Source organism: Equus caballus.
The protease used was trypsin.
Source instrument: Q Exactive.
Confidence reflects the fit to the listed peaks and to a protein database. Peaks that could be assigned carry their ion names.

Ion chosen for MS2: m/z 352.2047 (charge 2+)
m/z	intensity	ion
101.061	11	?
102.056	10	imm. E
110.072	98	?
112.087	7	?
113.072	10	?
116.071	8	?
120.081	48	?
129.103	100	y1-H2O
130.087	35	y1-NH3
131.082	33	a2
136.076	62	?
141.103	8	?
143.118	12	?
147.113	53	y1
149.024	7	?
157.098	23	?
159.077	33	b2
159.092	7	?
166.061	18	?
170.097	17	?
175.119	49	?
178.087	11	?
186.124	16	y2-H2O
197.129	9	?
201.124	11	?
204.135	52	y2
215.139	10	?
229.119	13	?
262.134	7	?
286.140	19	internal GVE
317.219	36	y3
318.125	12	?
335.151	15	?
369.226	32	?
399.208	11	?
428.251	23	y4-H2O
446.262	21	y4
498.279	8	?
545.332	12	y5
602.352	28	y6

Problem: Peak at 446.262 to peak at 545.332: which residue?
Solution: A residue mass of 99.068, that of valine (V), matches the observed gap of 99.070.

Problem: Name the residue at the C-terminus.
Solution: K, that is, lysine.

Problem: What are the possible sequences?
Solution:
- TGVELGK (confidence 99%)

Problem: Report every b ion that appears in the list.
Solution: b2.